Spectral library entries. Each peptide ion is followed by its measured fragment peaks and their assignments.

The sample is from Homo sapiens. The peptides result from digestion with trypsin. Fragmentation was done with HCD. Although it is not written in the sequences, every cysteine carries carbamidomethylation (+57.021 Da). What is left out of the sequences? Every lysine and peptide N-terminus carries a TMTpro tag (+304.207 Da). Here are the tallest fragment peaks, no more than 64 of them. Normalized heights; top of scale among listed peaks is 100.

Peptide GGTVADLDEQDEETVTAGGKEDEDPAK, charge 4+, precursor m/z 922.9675
805.437 = 100 (b_6)
619.410 = 80 (y_3)
918.521 = 52 (b_7)
1033.547 = 52 (b_8)
690.411 = 51 (b_5)
913.492 = 40 (y_12^2+)
827.450 = 40 (y_10^2+)
1162.589 = 37 (b_9)
520.305 = 31 (b_3)
451.321 = 29 (y_1)
863.472 = 28 (y_5)
245.076 = 27 (int(DE))
620.424 = 23
619.364 = 23
862.969 = 20 (y_11^2+)
1035.481 = 19
1207.574 = 17
1290.648 = 16 (b_10)
963.521 = 15 (y_13^2+ isotope)
373.135 = 15 (int(DEQ))
355.124 = 14 (int(DEQ-H2O))
244.092 = 12 (int(QD))
798.939 = 12 (y_9^2+)
522.357 = 12 (y_2)
963.026 = 11 (y_13^2+)
1013.550 = 11 (y_14^2+)
734.439 = 11 (y_4)
310.209 = 10 (y_3^2+)
1107.538 = 10 (y_7)
1405.674 = 10 (b_11)
230.171 = 10
1106.528 = 10
201.123 = 10 (int(TV))
305.215 = 9 (intact tag)
217.081 = 9 (int(DE-CO))
229.118 = 9 (int(DL))
356.106 = 8
240.097 = 8
978.491 = 8
403.223 = 8
591.378 = 8
488.161 = 8 (int(DEQD))
213.087 = 7 (int(DP))
344.145 = 7 (int(DLD))
345.709 = 7
388.289 = 7
415.182 = 7 (int(ADLD))
457.155 = 7 (int(DEDP))
459.765 = 7
310.190 = 6
227.066 = 6 (int(DE-H2O))
342.129 = 6 (int(EDP))
791.422 = 6
241.081 = 6
324.119 = 6 (int(EDP-H2O))
618.401 = 6
1078.575 = 6
1306.645 = 5
547.352 = 5 (int(GGK))
173.128 = 5 (int(TV-CO))
1665.823 = 5
374.115 = 5
719.436 = 5
439.145 = 5
Posterior probability: 0.99

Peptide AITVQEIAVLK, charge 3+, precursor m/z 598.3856
451.320 = 100 (y_1)
590.383 = 98 (b_3)
564.404 = 92 (y_2)
689.451 = 83 (b_4)
947.555 = 64 (b_6 isotope)
946.553 = 58 (b_6)
258.108 = 48 (int(QE))
572.372 = 40 (b_3-H2O)
336.224 = 37
663.472 = 35 (y_3)
489.336 = 34 (b_2)
734.509 = 31 (y_4)
817.509 = 30 (b_5)
474.282 = 29
473.780 = 26
376.252 = 20 (b_1)
345.230 = 19
228.134 = 18 (int(VQ))
671.441 = 17 (b_4-H2O)
241.081 = 15
409.259 = 15
286.690 = 10
305.215 = 9 (intact tag)
240.097 = 8 (int(QE-H2O))
230.171 = 8
719.405 = 8
143.117 = 8 (int(AV-CO))
357.176 = 7 (int(VQE))
230.113 = 7 (int(QE-CO))
215.138 = 7 (int(IT))
661.457 = 7 (a_4)
185.128 = 6 (int(IA))
418.299 = 6
120.081 = 5
233.180 = 5
197.128 = 5 (int(IT-H2O))
295.695 = 5
388.289 = 4
546.351 = 4
117.102 = 4
918.560 = 4 (a_6)
340.149 = 4
353.743 = 4
1131.677 = 4
243.133 = 4 (int(EI))
329.181 = 4 (int(TVQ))
259.092 = 4
930.529 = 4
185.164 = 3
847.593 = 3 (y_5)
201.123 = 3 (int(TV))
371.191 = 3 (int(QEI))
173.128 = 3 (int(TV-CO))
322.227 = 3
711.472 = 3
706.478 = 3
563.399 = 3
929.531 = 3 (b_6-NH3)
232.177 = 3
645.420 = 3
171.113 = 3 (int(AV))
1060.642 = 3
789.516 = 3 (a_5)
450.318 = 3
Posterior probability: 0.99

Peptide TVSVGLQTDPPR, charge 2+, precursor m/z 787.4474
369.224 = 100 (y_3)
175.118 = 28 (y_1)
1205.667 = 10 (b_9)
1412.748 = 10
352.197 = 8 (y_3-NH3)
406.262 = 7 (b_1)
592.360 = 7 (b_3)
505.331 = 6 (b_2)
748.451 = 6 (b_5)
691.431 = 5 (b_4)
255.144 = 5 (y_2-NH3)
861.532 = 4 (b_6)
351.212 = 4 (y_3-H2O)
305.216 = 4 (intact tag)
1417.759 = 3
272.171 = 3 (y_2)
230.172 = 3
212.139 = 3
1416.749 = 3
451.320 = 3
309.191 = 2
989.598 = 2 (b_7)
116.070 = 2
110.071 = 2
673.420 = 2 (b_4-H2O)
1411.737 = 2
1168.622 = 2 (y_11)
227.759 = 2
433.275 = 2
883.462 = 2 (y_8)
574.356 = 2 (b_3-H2O)
233.181 = 2
1188.673 = 2
663.437 = 2 (a_4)
477.335 = 1 (a_2)
378.272 = 1
158.092 = 1 (y_1-NH3)
1044.531 = 1
927.470 = 1
833.544 = 1 (a_6)
1069.566 = 1 (y_10)
112.087 = 1 (Imm-R-NH3)
212.103 = 1
115.087 = 1
323.227 = 1
136.075 = 1
217.082 = 1 (int(TD))
720.384 = 1
850.265 = 1
769.359 = 1
245.077 = 1
861.446 = 1
1123.540 = 1
255.302 = 1
Posterior probability: 0.99

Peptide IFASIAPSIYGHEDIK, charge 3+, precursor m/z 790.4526
907.557 = 100 (b_6)
110.071 = 100 (Imm-H)
723.436 = 88 (b_4)
451.321 = 78 (y_1)
418.299 = 57 (b_1)
675.437 = 57
803.495 = 52
836.520 = 50 (b_5)
679.432 = 47 (y_3)
159.091 = 44
576.368 = 43
136.075 = 42 (Imm-Y)
564.405 = 41 (y_2)
808.466 = 40 (y_4)
931.553 = 37
636.405 = 34 (b_3)
705.426 = 33 (b_4-H2O)
120.081 = 31 (Imm-F)
1002.553 = 30 (y_6)
305.215 = 29 (intact tag)
565.364 = 25 (b_2)
818.510 = 23 (b_5-H2O)
1165.615 = 22 (y_7)
473.270 = 22 (y_5^2+)
1462.783 = 21 (y_10)
390.304 = 20 (a_1)
230.171 = 18
945.533 = 17 (y_5)
731.896 = 15 (y_10^2+)
195.087 = 15 (int(GH))
652.351 = 14
185.092 = 13 (int(PS))
329.216 = 13
558.359 = 13
167.081 = 12 (int(PS-H2O))
475.321 = 12
1091.642 = 12 (b_8)
175.119 = 12
1419.663 = 11
302.113 = 11
657.426 = 11
899.385 = 11
532.342 = 11
323.226 = 10
388.289 = 10
409.759 = 10
430.171 = 10
280.165 = 9
677.375 = 9
602.219 = 9
267.108 = 9 (int(HE))
167.092 = 9 (int(GH-CO))
233.180 = 8
1418.663 = 8
1073.633 = 8 (b_8-H2O)
583.312 = 8 (y_7^2+)
239.114 = 8 (int(HE-CO))
257.124 = 8
903.465 = 8 (b_14^2+)
157.097 = 7 (int(PS-CO))
173.128 = 7
338.222 = 7
353.217 = 7
358.150 = 7 (int(YGH))
Posterior probability: 0.99

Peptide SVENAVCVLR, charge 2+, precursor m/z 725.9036
1290.659 = 100
1289.661 = 81
662.415 = 42
1288.664 = 28
175.118 = 25 (y_1)
691.431 = 19
1272.636 = 14
805.438 = 12 (b_5)
392.247 = 12 (b_1)
548.374 = 12
376.253 = 11
305.215 = 11 (intact tag)
772.488 = 11
831.447 = 11 (y_7)
790.499 = 11
904.508 = 10 (b_6)
491.315 = 10 (b_2)
1296.662 = 10
475.321 = 9
451.321 = 9
604.398 = 9
230.171 = 8
977.573 = 7
110.071 = 7
673.420 = 7
233.181 = 6
734.401 = 6 (b_4)
717.398 = 6 (y_6)
1218.623 = 6
418.300 = 6
1319.660 = 6
1318.661 = 5
1271.644 = 5
661.410 = 5
620.360 = 5 (b_3)
1064.536 = 5 (b_7)
774.449 = 5
762.504 = 4
761.484 = 4
271.176 = 4 (y_2-NH3)
1146.586 = 4 (b_8-NH3)
960.488 = 4 (y_8)
403.223 = 4
1317.658 = 4
143.409 = 4
1059.558 = 4 (y_9)
158.092 = 4 (y_1-NH3)
388.289 = 4
143.298 = 3
848.517 = 3
260.106 = 3
973.531 = 3
463.321 = 3 (a_2)
889.499 = 3
390.305 = 3
1199.652 = 3
232.178 = 3
518.327 = 3
709.338 = 3
606.306 = 3
1294.784 = 3
112.087 = 3 (Imm-R-NH3)
348.258 = 2
565.363 = 2
Posterior probability: 0.99